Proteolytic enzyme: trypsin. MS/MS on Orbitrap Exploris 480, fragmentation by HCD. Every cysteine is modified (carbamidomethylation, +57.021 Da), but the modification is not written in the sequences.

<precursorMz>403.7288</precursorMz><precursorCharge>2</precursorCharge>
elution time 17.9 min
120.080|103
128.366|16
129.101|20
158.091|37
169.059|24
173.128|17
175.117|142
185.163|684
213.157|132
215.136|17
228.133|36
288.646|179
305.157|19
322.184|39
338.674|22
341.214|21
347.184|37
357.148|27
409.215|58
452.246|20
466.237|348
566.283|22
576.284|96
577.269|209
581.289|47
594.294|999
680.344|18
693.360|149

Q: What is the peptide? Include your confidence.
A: LVQGSFR, probability 0.99

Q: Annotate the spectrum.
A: 175.117 is y1 +R; 322.184 is y2 +F; 409.215 is y3 +S; 466.237 is y4 +G; 594.294 is y5 +Q; 693.360 is y6 +V; 347.184 is y6++; 213.157 is b2 +LV; 341.214 is b3 +Q; 158.091 is y1-NH3; 305.157 is y2-NH3; 576.284 is y5-H2O; 577.269 is y5-NH3; 288.646 is y5-H2O++; 338.674 is y6-NH3++; 185.163 is a2; 228.133 is VQ internal; 120.080 is imm F

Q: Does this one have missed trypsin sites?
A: None present.

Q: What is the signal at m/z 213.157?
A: The peak at m/z 213.157 is the ion b2, which here means the first 2 residues (LV), charge 1+.

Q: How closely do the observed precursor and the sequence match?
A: The deviation from the calculated m/z of 403.7296 is -2.0 ppm.

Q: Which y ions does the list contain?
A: y1, y2, y3, y4, y5 and y6.